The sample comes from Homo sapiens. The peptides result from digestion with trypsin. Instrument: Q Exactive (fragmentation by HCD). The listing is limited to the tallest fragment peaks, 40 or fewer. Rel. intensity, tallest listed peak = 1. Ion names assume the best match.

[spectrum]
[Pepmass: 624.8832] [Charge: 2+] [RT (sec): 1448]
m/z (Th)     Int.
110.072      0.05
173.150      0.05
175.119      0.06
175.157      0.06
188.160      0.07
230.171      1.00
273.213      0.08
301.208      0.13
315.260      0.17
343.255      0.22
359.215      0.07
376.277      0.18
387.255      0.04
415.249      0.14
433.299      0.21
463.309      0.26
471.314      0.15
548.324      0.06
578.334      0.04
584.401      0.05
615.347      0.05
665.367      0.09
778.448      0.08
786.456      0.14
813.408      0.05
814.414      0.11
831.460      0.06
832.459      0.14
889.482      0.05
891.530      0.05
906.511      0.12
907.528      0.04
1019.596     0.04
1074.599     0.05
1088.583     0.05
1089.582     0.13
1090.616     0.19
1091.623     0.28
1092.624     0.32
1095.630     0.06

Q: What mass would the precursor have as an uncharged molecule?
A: 1247.752 Da; that is (m/z − 1.00728) times 2.

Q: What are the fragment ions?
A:
ion	m/z
y1 +K(tmt)	376.277
y2 +S	463.309
y3 +D	578.334
y4 +S	665.367
y5 +L	778.448
y6 +Q	906.511
b1 +(tmt)-I	343.255
b2 +Q	471.314
b3 +L	584.401
b5 +SD	786.456
y6-NH3	889.482
a1	315.260
cleaved tag	230.171

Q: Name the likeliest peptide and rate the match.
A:
#1 (tmt)-IQLSDSK(tmt) [99%]

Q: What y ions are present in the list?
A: y1, y2, y3, y4, y5 and y6.

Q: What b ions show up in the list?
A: b1, b2, b3 and b5.

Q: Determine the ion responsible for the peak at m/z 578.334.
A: You are looking at y3 at m/z 578.334, which corresponds to the last 3 residues (DSK), charge 1+.